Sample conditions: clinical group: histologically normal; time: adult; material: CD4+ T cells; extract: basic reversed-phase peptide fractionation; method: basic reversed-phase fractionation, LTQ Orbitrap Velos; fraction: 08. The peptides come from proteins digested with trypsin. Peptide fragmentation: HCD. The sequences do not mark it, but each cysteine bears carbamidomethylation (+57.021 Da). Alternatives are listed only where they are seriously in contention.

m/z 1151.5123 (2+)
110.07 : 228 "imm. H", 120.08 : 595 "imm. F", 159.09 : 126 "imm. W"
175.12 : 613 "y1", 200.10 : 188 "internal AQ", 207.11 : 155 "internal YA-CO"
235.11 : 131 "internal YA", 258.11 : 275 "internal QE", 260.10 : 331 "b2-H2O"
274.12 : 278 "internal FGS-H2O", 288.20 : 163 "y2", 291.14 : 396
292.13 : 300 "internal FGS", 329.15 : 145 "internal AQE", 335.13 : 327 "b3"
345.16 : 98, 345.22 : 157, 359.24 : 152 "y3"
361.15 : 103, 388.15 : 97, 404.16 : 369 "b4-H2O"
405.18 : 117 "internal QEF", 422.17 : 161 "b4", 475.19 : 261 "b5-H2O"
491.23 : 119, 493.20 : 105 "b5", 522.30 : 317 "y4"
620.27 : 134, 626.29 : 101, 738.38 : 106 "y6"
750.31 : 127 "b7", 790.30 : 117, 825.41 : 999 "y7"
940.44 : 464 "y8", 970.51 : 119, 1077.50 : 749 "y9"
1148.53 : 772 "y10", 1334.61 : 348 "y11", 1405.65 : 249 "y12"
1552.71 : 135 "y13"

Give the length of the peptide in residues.
Its length is 20 residues.

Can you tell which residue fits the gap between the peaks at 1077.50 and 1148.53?
Peak-to-peak difference 71.03; matches alanine (A), residue mass 71.04.

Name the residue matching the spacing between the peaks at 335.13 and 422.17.
For a gap of 87.04, the match is serine (S), with residue mass 87.03.

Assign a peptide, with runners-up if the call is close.
(+43.01)-SFGSAQEFAWAHDSSEYAIR (confidence 99%)